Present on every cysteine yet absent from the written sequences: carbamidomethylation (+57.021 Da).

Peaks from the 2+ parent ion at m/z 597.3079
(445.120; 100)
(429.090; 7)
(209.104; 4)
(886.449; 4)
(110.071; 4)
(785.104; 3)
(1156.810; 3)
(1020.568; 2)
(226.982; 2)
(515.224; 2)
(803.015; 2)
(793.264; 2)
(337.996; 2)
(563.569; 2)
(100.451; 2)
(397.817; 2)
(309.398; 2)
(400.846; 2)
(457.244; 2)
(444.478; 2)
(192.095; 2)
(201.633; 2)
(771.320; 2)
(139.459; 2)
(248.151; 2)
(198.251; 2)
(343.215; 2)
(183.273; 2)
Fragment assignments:
886.449	y8
209.104	b2 +HA
110.071	imm(H)
Plausible peptides:
* HAVTEASPM(+15.99)VK(+8.01)	very weak, 30%

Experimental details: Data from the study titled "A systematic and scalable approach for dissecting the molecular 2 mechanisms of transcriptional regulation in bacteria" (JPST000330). The sample is from Escherichia coli. The protein sample was treated with trypsin for digestion. Run on LTQ Orbitrap Elite, fragmented with HCD.